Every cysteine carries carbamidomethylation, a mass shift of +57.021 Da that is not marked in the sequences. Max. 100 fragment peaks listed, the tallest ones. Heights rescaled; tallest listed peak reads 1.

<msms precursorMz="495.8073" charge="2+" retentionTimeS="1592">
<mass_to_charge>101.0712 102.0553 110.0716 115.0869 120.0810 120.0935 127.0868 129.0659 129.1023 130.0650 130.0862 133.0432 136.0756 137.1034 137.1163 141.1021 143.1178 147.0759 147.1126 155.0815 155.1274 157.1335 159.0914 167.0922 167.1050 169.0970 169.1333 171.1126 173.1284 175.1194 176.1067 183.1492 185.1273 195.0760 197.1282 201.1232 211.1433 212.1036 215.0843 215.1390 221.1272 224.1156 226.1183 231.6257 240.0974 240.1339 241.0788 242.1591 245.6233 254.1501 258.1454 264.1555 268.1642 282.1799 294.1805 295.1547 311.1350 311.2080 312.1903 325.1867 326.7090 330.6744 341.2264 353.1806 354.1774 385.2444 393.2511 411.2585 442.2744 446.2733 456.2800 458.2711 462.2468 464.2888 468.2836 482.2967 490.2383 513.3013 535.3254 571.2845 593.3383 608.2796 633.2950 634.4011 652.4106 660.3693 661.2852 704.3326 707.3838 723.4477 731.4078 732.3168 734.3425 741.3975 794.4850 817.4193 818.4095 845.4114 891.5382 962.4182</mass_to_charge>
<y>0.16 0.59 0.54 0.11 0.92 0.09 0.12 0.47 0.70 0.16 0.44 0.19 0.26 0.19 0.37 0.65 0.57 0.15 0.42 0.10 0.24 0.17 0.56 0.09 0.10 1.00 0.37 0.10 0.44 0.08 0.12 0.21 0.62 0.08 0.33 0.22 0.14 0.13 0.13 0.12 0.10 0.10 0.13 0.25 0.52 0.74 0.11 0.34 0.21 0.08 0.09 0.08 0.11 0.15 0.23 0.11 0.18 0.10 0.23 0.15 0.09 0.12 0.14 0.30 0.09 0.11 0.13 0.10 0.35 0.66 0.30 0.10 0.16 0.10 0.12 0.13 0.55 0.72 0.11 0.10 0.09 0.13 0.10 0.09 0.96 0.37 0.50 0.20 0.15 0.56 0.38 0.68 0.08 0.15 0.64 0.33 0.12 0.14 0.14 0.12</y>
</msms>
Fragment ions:
  137.1163 y1-H2O
  155.1274 y1
  169.1333 a2
  197.1282 b2
  242.1591 y2
  268.1642 b3
  326.7090 y6²⁺
  341.2264 y3
  442.2744 y4
  446.2733 y9²⁺
  634.4011 y6-H2O
  652.4106 y6
  723.4477 y7
  794.4850 y8
  891.5382 y9
Leading candidate: VPAAPITVSK(+8.01) (0.99)
Molecular formula: C39[13C]6H79N9[15N]2O13
Monoisotopic mass: 989.6001 Da
Matched intensity: 20%
Protein match: Zinc finger protein 512B (ZNF512B, Q96KM6)
Species: Homo sapiens
Precursor neutral mass: 989.600 Da

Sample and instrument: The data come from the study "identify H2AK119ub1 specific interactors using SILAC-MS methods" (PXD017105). In terms of species, the sample is from Homo sapiens. The study seeks nuclear proteins that bind specifically to nucleosomes carrying H2A lysine 119 monoubiquitination. Immobilised unmodified H2A or H2AK119ub1 mononucleosomes were incubated with SILAC light or heavy 293T nuclear extracts, and the pull-downs were combined and analysed in forward and label-swapped reverse experiments, each in duplicate. Conditions of this sample: strain: HEK293T; material: nuclear extract pull-down; extract: mononucleosome pull-down, in-gel digest; bait: H2AK119ub1 mononucleosome and unmodified H2A mononucleosome mixed. The digesting enzyme was trypsin. Data were collected with HCD fragmentation on Q Exactive.